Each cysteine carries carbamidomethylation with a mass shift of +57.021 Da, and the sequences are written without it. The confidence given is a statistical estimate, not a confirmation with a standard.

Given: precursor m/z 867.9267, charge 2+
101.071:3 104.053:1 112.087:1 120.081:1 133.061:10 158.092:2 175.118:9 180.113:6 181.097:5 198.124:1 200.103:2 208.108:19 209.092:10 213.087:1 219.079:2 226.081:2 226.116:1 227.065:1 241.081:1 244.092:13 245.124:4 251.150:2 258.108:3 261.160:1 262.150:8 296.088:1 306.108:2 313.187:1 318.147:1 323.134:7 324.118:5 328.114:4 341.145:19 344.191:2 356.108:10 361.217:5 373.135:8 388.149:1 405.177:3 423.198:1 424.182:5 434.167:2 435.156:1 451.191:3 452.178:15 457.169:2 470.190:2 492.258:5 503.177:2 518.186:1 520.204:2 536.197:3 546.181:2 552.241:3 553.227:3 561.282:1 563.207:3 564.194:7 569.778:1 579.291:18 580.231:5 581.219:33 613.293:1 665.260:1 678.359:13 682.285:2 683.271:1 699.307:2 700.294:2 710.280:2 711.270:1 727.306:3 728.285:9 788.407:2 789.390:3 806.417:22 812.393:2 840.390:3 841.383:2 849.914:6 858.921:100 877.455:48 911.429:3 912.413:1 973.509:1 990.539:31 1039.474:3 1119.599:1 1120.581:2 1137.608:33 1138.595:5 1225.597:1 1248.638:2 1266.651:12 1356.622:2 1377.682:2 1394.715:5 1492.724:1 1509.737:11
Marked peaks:
  858.921 precursor-H2O 2+
  877.455 y8
  1137.608 y10
  581.219 b5-NH3
  990.539 y9
  806.417 y7
  208.108 b2-H2O
  341.145 b3
  579.291 y5
  452.178 b4-NH3
  244.092 int DQ
  678.359 y6
  1266.651 y11
  1509.737 y13
  209.092 b2-NH3
  175.118 y1
  728.285 b6-NH3
  373.135 int DQE
  262.150 y2
  323.134 b3-H2O
  1394.715 y12
  324.118 b3-NH3
  580.231 b5-H2O
  492.258 y4
  361.217 y3
  245.124 y2-NH3
  911.429 b8-H2O
  789.390 y7-NH3
  1039.474 b9-H2O
  840.390 b7-H2O
  451.191 b4-H2O
  258.108 int QE
  727.306 b6-H2O
  101.071 a1
  405.177 int QEF
  788.407 y7-H2O
  219.079 int SM
  520.204 int DQEF
  1120.581 y10-NH3
  1377.682 y12-NH3
  1248.638 y11-H2O
  200.103 int AQ
  470.190 int PDQE
  1356.622 b12-H2O
  158.092 y1-NH3
  344.191 y3-NH3
  213.087 int PD
  261.160 int FL
  112.087 immonium R-NH3
  912.413 b8-NH3
  561.282 y5-H2O
  973.509 y9-NH3
  318.147 int VSM
  198.124 a2
  104.053 immonium M
  313.187 int LAQ
  120.081 immonium F
  1119.599 y10-H2O
  226.116 b2
Possible identities:
1. QPDQEFLAQVSMVSR	0.99
Mods: none
Formula: C74H119N21O25S
Backbone bonds with an ion: 13 of 14
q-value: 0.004

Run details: Proteolysis: trypsin. Recorded with HCD fragmentation (instrument: Q Exactive HF).